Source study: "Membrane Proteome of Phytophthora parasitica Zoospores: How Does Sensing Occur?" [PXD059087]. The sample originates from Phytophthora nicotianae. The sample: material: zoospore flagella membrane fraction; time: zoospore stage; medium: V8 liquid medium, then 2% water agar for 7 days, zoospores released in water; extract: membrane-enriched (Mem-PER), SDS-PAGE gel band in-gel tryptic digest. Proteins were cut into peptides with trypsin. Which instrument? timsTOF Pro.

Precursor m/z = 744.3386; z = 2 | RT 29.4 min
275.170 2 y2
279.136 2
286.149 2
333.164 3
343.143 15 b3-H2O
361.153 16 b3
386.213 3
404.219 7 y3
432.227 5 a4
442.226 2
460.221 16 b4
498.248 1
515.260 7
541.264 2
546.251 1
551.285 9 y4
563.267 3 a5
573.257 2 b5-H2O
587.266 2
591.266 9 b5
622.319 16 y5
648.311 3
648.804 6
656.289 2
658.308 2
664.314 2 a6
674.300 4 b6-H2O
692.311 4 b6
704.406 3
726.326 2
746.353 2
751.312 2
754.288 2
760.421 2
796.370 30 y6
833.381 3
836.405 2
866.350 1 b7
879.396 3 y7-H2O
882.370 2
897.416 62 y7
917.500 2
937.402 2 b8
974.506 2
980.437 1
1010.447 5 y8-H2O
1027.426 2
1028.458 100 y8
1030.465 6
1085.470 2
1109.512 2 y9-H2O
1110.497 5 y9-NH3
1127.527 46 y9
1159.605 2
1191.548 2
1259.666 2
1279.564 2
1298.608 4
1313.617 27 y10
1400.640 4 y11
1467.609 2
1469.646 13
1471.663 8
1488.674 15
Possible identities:
- SSWVMTC[Propionamide]AFEQK: strong
Mods: propionamide on C7; Theoretical neutral mass: 1486.6585 Da; Mass error: +2.8 ppm; Observed mass: 1486.663 Da; Residues whose order the peaks leave open: Q11-K12